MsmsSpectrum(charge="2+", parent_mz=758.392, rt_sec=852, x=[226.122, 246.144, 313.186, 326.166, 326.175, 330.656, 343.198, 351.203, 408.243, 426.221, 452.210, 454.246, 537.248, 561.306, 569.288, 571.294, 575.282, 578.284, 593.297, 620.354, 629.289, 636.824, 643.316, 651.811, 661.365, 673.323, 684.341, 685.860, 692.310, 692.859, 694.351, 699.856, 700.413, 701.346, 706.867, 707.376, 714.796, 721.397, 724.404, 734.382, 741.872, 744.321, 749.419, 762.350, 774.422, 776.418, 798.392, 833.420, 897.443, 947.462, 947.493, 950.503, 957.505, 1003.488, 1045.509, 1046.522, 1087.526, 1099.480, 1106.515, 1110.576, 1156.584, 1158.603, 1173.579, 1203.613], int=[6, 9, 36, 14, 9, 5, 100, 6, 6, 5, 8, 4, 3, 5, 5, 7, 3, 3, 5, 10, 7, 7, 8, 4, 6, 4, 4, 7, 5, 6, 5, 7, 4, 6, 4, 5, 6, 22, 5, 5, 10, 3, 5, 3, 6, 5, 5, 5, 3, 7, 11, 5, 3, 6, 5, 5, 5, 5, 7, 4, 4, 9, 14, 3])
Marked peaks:
246.144	y2
343.198	y3
569.288	y5
1203.613	y11
313.186	b3
620.354	b6
721.397	b7
947.493	b9
1173.579	b11
699.856	b13++
326.175	y3-NH3
1087.526	y10-NH3
593.297	y11-H2O++
643.316	y12-NH3++
692.859	y13-NH3++
1156.584	b11-NH3
578.284	b11-H2O++
452.210	internal-PEPQ
Interpretation: NVVVAHTPEPEPQV [almost certain, 99%]
Monoisotopic mass: 1514.7729 Da
Bond coverage: 7 of 13
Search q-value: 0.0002
Order taken from the database: N1-V3, V4-H6, P8-E9, P10-E11

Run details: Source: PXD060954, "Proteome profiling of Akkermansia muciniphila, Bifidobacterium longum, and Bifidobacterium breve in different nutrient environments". Sample origin: Akkermansia muciniphila ATCC BAA-835. Sample details: strain: ATCC BAA-835; treatment: monoculture; medium: BHI base medium; material: cell pellet; time: 24 h. Proteins were subjected to digestion with trypsin. Mass spectrometer used: timsTOF Pro.